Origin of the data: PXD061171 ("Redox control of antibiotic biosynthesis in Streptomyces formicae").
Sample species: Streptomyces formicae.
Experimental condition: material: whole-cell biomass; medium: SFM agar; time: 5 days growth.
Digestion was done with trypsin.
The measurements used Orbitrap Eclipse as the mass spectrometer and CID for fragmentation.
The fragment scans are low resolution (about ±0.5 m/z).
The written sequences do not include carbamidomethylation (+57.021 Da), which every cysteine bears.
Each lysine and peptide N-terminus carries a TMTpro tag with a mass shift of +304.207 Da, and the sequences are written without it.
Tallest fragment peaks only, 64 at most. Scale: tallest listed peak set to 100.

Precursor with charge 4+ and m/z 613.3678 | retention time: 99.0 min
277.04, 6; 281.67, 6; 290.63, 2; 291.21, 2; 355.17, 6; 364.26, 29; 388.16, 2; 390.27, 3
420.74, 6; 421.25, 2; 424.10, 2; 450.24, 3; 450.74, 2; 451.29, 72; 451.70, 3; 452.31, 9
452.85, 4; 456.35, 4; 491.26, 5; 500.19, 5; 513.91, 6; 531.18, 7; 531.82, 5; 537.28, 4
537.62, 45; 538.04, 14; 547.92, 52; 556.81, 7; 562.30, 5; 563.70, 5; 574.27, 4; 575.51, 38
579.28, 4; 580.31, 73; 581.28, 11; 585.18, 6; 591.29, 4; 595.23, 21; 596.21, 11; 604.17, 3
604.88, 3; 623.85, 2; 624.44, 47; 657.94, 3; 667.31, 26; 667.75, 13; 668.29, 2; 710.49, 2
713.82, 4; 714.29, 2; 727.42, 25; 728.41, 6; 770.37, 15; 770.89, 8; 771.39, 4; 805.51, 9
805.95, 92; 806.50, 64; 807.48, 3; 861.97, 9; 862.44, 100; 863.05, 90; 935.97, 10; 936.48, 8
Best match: VTTEPIRPDLLALFEK (90%)
Theoretical neutral mass: 2449.4441 Da | Precursor mass error: -0.8 ppm | Matched intensity: 42% | Bonds covered: 5 of 15 | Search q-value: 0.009 | Neutral mass: 2449.442 Da | Order taken from the database: V1-L11
Marked peaks: 364.26 y3^2 | 451.29 y1 | 562.30 y2-18 | 580.31 y2 | 581.28 y2 13C | 727.42 y3 | 728.41 y3 13C | 770.37 b11^2 | 805.95 b12^2 | 862.44 b13^2 | 935.97 b14^2